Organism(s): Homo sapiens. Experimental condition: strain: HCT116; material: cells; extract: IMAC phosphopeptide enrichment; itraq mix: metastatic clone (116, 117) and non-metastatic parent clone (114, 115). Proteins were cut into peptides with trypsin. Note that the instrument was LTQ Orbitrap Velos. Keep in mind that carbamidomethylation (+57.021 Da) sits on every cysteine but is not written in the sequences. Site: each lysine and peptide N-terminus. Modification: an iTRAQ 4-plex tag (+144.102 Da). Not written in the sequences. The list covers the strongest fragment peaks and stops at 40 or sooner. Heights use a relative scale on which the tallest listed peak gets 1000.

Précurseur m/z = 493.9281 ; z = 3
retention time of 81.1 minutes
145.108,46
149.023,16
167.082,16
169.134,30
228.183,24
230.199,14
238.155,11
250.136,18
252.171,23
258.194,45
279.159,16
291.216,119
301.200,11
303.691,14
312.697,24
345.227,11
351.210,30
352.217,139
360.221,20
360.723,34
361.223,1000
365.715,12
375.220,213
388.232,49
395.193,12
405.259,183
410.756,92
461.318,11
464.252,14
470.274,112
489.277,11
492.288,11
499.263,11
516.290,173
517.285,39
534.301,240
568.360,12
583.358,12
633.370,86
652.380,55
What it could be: {"LPDLS[Phospho]PVENK": "99%"}
Modified residues: phosphorylation on S5
Formula: C57[13C]6H107N14[15N]2O22P
Calculated mass: 1478.7625 Da
Intensity explained: 38%
Bond coverage: 8 of 9
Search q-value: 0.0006
Fragment annotation:
145.108,46 <cleaved tag>
149.023,16 <?>
167.082,16 <?>
169.134,30 <?>
228.183,24 <?>
230.199,14 <a1>
238.155,11 <?>
250.136,18 <?>
252.171,23 <?>
258.194,45 <b1>
279.159,16 <?>
291.216,119 <y1>
301.200,11 <?>
303.691,14 <?>
312.697,24 <?>
345.227,11 <?>
351.210,30 <?>
352.217,139 <?>
360.221,20 <?>
360.723,34 <?>
361.223,1000 <?>
365.715,12 <y5++>
375.220,213 <?>
388.232,49 <y2-NH3>
395.193,12 <?>
405.259,183 <y2>
410.756,92 <?>
461.318,11 <?>
464.252,14 <?>
470.274,112 <b3>
489.277,11 <?>
492.288,11 <?>
499.263,11 <?>
516.290,173 <y3-H2O>
517.285,39 <?>
534.301,240 <y3>
568.360,12 <?>
583.358,12 <b4>
633.370,86 <y4>
652.380,55 <b5-H3PO4>